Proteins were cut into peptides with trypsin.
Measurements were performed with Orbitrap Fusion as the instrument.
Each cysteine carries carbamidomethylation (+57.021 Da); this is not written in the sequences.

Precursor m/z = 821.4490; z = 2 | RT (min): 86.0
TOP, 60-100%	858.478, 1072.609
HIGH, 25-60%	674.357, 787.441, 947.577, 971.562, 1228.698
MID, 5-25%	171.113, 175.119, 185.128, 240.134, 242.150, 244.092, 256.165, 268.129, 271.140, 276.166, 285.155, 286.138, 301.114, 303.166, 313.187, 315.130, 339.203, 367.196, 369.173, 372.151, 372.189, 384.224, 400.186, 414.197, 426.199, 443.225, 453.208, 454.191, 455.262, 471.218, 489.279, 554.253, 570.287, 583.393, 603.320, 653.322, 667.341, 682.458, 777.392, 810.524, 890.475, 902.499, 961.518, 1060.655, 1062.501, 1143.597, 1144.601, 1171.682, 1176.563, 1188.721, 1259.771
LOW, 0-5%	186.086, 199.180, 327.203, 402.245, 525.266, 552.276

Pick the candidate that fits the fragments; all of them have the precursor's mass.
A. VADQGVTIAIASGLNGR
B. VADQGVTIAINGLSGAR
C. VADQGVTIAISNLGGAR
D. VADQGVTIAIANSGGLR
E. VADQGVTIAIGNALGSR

Answer D: VADQGVTIAIANSGGLR. b and y ions with a match: 14 for A, 13 for B, 13 for C, 16 for D and 13 for E.

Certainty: 99%
Annotation: 1072.61: y11 | 858.48: y9 | 674.36: y7 | 971.56: y10 | 1228.70: y13 | 787.44: y8 | 175.12: y1 | 1171.68: y12 | 471.22: b5 | 171.11: b2 | 244.09: int DQ | 301.11: int DQG | 603.32: y6 | 286.14: b3 | 285.16: int QGV | 256.17: int AIA | 454.19: b5-NH3 | 315.13: int ADQ | 489.28: y5 | 372.15: int ADQG | 443.23: a5 | 570.29: b6 | 185.13: int IA | 453.21: b5-H2O | 414.20: b4 | 268.13: b3-H2O | 653.32: b7-H2O | 552.28: b6-H2O | 402.25: y4 | 186.09: int QG
Further peaks fit a co-eluting peptide: AAQLAQLHQVPVLVR, 2+, precursor 821.99. Ions: 271.14: b3 | 384.22: b4 | 455.26: b5 | 583.39: y5 | 682.46: y6 | 810.52: y7 | 947.58: y8 | 961.52: b9 | 1060.66: y9 | 1188.72: y10